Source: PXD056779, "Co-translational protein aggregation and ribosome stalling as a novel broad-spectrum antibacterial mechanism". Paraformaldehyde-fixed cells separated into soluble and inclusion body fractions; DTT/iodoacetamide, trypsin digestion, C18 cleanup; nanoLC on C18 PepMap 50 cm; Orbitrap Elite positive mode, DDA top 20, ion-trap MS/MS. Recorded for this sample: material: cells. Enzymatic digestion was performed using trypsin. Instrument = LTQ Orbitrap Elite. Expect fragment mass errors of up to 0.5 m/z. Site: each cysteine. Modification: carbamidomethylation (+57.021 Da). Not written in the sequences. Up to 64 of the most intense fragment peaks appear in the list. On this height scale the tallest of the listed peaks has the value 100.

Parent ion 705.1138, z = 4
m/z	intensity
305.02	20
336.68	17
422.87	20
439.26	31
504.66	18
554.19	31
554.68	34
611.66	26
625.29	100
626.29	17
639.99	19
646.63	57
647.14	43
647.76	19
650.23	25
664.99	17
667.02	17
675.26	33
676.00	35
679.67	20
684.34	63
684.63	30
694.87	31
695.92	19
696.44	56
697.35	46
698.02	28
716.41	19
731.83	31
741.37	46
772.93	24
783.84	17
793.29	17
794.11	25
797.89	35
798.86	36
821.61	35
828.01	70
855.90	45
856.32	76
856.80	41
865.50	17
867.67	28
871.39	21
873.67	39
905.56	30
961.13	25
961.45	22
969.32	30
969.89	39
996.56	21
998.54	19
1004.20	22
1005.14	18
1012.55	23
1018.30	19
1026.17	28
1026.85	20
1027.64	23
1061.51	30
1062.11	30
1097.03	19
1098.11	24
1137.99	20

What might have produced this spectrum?
AKHPLFVTNVDDTRLDDIAAWTYR
Conf.: 0.99

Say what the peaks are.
[(625.29, "y4"), (856.32, "y14(2+)"), (696.44, "y5"), (741.37, "y12(2+)"), (969.89, "b17(2+)"), (873.67, "y22(3+)"), (798.86, "y13(2+)"), (797.89, "b14(2+)"), (676.00, "y17(3+)"), (554.68, "b10(2+)"), (439.26, "y3"), (905.56, "y15(2+)"), (1061.51, "b19(2+)"), (684.63, "b18(3+)"), (1026.17, "b18(2+)"), (794.11, "b21(3+)"), (1097.03, "b20(2+)"), (626.29, "y4 13C")]

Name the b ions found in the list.
b10, b14, b17, b18, b19, b20 and b21.

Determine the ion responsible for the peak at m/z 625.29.
m/z 625.29 is y4: the last 4 residues (WTYR), charge 1+.